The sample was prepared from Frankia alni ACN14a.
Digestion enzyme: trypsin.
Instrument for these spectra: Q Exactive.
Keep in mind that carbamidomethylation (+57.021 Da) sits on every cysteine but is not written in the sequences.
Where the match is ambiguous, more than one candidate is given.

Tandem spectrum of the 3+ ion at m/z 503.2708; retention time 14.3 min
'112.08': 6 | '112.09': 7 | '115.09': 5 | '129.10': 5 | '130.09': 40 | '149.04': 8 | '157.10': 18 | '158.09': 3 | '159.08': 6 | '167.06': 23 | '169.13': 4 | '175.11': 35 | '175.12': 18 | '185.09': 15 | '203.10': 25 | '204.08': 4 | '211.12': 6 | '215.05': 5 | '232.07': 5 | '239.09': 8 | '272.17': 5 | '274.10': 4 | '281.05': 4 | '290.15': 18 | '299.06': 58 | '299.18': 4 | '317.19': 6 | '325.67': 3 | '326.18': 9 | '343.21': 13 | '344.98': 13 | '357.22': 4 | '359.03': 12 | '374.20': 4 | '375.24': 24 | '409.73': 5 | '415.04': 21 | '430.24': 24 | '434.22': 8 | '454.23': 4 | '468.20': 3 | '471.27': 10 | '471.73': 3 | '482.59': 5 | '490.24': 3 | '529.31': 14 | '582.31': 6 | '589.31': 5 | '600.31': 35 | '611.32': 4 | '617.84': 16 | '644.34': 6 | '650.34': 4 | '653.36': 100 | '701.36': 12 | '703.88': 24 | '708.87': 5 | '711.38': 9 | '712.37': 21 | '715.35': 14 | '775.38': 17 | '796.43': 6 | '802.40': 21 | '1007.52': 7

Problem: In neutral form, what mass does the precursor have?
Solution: Neutral mass = 3 × (m/z − 1.00728) = 1506.791 Da.

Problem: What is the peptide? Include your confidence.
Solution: TTAARPNPVEQPAR
Estimated probability: 99%

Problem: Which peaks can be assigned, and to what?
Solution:
112.09 → immonium R-NH3
158.09 → y1-NH3
175.11 → a2
175.12 → y1
185.09 → b2-H2O
203.10 → b2
299.18 → int. AAR
326.18 → y3-NH3
343.21 → y3
471.27 → y4
600.31 → y5
617.84 → y11++
644.34 → y12-H2O++
653.36 → y12++
703.88 → y13++
712.37 → b7
796.43 → y7
1007.52 → y9

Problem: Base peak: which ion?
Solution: That peak, m/z 653.36, is y12++: the last 12 residues (AARPNPVEQPAR), charge 2+.

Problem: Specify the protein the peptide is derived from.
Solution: WD-repeat protein (FRAAL0698, Q0RST7), residues 339 to 352.

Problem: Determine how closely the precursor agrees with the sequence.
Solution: theoretical_mz=503.2707; error=+0.2 ppm.

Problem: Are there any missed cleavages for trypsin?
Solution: There are none.